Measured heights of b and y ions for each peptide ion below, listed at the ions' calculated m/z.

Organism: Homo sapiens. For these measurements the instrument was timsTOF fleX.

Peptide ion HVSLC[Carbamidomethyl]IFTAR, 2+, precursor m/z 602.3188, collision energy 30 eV
1066.571(100.0) y9
880.471(97.8) y7
494.272(93.3) y4
967.503(86.5) y8
767.387(67.4) y6
710.365(46.1) b6

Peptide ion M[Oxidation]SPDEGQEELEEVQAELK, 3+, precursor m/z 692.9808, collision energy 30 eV
761.277(100.0) b7
447.154(84.0) b4
921.934(76.4) y16 2+
389.239(74.0) y3
1261.489(68.1) b11
633.218(63.0) b6
588.335(57.1) y5
890.320(54.6) b8
687.404(53.8) y6
1187.615(50.4) y10
473.248(47.9) y8 2+
576.197(47.1) b5
945.489(43.7) y8
1019.362(42.8) b9
460.277(41.2) y4
1058.573(36.1) y9
1316.658(29.4) y11
529.790(27.7) y9 2+
1390.531(26.9) b12
816.446(25.2) y7
1132.446(23.5) b10

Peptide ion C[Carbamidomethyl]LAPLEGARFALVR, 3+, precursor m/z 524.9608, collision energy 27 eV
614.862(100.0) y11 2+
650.380(98.2) y12 2+
566.335(57.3) y10 2+
345.159(46.0) b3
274.122(44.5) b2
706.922(43.1) y13 2+
458.309(25.5) y4
555.296(24.8) b5
509.793(23.7) y9 2+
445.272(22.6) y8 2+
605.377(22.3) y5
1018.579(19.3) y9

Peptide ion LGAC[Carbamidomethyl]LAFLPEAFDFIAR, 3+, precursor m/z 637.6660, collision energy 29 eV
586.302(100.0) b6
839.441(93.3) y7
402.181(82.0) b4
733.370(74.2) b7
533.272(71.9) y9 2+
768.404(67.4) y6
1065.536(60.7) y9
621.336(44.9) y5
968.484(42.7) y8
846.454(31.5) b8

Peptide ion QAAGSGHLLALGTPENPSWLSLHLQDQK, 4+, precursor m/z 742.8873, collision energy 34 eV
896.455(100.0) y15 2+
975.489(70.0) y17 2+
1124.092(48.0) y20 2+
453.743(47.5) b10 2+
305.141(45.8) b7 2+
361.683(45.3) b8 2+
589.320(45.3) b13 2+
538.796(43.9) b12 2+
384.704(42.6) y6 2+
634.343(40.8) y10 2+
726.386(37.7) y12 2+
1032.031(35.0) y18 2+
1076.585(35.0) b12
783.407(34.5) y13 2+
390.198(34.1) y3
1354.711(33.2) y11
968.516(31.8) y8
677.859(31.4) y11 2+
1180.634(30.9) y21 2+
847.928(30.1) y14 2+
418.225(29.6) b9 2+
271.140(29.2) b3
946.979(29.2) y16 2+
1067.550(28.2) y19 2+
609.274(27.8) b7
906.479(26.5) b10
759.389(23.8) b16 2+
1267.679(23.8) y10
768.400(22.4) y6
881.484(22.0) y7
275.171(19.7) y2
1081.600(19.7) y9
722.358(19.3) b8
1177.632(17.5) b13
1451.764(13.9) y12
1019.563(13.5) b11
631.341(13.0) y5
835.442(13.0) b9
518.257(5.8) y4
1517.771(4.5) b16

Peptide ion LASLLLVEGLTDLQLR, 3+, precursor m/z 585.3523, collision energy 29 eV
644.373(100.0) y5
710.481(59.9) b7
1044.568(55.2) y9
373.214(44.3) y6 2+
416.262(41.7) y3
498.329(41.7) b5
628.864(40.1) y11 2+
529.346(39.6) y4
915.526(39.1) y8
385.245(38.0) b4
858.504(36.5) y7
896.545(34.4) b9
685.406(33.3) y12 2+
745.420(27.1) y6
288.203(26.0) y2
611.413(24.5) b6
839.524(23.4) b8
1143.637(13.0) y10

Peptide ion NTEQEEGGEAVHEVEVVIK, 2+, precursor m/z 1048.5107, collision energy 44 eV
602.242(100.0) b5
473.199(77.6) b4
952.546(75.9) y8
815.487(60.4) y7
1051.615(19.0) y9

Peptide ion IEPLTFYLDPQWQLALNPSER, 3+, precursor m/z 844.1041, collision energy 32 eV
719.875(100.0) y12 2+
602.289(98.7) y5
864.450(96.0) b7
786.410(93.3) y7
554.318(86.5) b5
977.534(77.0) b8
701.387(59.5) b6
715.373(55.4) y6
1213.632(29.7) y10